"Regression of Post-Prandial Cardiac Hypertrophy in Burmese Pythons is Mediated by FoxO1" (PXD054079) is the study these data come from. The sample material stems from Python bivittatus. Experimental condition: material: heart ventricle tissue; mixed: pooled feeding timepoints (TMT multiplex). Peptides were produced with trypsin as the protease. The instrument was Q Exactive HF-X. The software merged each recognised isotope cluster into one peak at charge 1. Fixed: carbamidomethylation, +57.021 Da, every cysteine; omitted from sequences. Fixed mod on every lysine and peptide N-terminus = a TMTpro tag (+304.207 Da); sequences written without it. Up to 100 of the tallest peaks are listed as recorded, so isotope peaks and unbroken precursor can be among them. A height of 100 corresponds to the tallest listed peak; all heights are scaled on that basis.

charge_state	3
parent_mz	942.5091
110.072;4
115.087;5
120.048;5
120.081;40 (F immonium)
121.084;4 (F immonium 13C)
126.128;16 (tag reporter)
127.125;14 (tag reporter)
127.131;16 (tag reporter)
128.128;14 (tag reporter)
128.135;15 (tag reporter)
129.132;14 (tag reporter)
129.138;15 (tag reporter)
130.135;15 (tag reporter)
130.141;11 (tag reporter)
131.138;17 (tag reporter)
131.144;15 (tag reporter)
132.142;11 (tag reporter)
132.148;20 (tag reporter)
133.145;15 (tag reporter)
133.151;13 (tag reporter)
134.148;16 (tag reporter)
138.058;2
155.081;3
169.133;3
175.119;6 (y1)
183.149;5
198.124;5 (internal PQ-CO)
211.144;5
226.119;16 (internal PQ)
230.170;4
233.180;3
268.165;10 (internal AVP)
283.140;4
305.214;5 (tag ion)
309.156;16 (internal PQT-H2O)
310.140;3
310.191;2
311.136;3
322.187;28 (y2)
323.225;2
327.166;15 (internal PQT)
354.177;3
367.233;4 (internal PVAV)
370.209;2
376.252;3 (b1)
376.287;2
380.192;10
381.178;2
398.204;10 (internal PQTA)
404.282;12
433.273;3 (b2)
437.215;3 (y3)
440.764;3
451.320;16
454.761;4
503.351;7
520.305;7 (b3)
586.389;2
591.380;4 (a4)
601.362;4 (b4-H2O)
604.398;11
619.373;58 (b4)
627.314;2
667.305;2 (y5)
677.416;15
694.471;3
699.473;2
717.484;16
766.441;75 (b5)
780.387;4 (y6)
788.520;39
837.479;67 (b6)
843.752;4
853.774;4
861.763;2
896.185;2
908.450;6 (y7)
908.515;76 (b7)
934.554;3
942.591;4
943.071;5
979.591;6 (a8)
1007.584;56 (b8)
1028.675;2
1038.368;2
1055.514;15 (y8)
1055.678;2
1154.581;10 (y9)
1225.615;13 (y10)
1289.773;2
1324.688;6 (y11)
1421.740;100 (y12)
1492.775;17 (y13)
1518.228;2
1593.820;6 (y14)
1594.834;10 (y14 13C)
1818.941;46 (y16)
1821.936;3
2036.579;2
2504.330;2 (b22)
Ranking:
  AGSVFAAVPQTAPVAVFQLTEDFR (0.99)
Mods: only the fixed ones
Chemical formula: C124[13C]7H202N30[15N]2O37
Precursor error: -1.0 ppm
Bond coverage: 21 of 23
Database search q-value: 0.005
Species: Python bivittatus
Specificity: one end was not made by the enzyme